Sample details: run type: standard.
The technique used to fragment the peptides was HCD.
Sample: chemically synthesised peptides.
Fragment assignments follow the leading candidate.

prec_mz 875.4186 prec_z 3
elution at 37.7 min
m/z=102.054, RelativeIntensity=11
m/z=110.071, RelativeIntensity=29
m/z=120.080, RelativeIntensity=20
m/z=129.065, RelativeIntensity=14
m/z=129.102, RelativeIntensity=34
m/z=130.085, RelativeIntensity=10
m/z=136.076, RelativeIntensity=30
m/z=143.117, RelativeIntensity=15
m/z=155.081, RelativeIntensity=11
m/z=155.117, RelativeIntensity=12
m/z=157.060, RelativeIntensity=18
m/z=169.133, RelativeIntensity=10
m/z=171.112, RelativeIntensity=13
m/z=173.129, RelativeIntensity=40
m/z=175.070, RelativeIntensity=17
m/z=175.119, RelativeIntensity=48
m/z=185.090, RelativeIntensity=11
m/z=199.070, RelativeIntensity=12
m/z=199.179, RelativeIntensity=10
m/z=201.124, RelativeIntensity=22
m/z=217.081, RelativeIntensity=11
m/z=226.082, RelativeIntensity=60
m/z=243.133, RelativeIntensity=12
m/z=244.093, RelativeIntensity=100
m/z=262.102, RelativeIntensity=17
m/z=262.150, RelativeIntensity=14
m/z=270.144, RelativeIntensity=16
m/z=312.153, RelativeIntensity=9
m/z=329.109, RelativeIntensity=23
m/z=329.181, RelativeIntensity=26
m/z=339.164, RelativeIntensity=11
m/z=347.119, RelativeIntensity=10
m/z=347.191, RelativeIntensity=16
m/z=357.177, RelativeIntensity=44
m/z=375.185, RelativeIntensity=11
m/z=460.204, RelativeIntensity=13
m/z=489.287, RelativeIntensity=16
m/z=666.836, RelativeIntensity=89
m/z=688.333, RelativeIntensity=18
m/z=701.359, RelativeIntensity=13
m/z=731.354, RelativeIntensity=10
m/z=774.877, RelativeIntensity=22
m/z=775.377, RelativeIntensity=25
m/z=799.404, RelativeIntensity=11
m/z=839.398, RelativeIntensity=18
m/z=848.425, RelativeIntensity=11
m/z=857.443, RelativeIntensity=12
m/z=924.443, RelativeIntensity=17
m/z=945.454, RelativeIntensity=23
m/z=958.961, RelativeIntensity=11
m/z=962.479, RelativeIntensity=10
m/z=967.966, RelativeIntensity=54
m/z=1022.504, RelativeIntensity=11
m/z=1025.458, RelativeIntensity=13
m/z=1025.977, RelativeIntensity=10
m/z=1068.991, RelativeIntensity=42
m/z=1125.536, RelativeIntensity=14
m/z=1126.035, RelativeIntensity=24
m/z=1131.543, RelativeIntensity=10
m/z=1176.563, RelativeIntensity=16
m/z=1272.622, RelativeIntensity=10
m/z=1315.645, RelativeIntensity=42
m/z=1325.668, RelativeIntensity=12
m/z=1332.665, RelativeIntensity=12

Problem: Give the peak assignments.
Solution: y1 +R 175.119; y2 +S 262.150; y4 +AR 489.287; y8 962.479; y12 1332.665; y12++ 666.836; y13++ +E 731.354; y14++ +S 774.877; y15++ +E 839.398; y17++ +GI 924.443; y18++ +S 967.966; y19++ +D 1025.458; y20++ +S 1068.991; y21++ +I 1125.536; b2 +SS 175.070; b3 +S 262.102; b4 +I 375.185; y6-NH3 688.333; y8-NH3 945.454; y10-NH3 1131.543; y12-NH3 1315.645; y18-H2O++ 958.961; b2-H2O 157.060; b3-H2O 244.093; b4-H2O 357.177; a4 347.191; int(GI-CO) 143.117; int(GI) 171.112; int(SI-CO) 173.129; int(PS) 185.090; int(ES-H2O) 199.070; int(SI) 201.124; int(ES) 217.081; int(IE) 243.133; int(SDSG) 347.119; imm(E) 102.054; y14++ isotope 775.377; y21++ isotope 1126.035

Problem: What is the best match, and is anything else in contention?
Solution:
1. SSSIISDSGIESEPSSVAWSEARSR - 99%

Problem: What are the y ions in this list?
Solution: y1, y2, y4, y8, y12, y13, y14, y15, y17, y18, y19, y20 and y21.

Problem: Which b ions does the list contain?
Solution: b2, b3 and b4.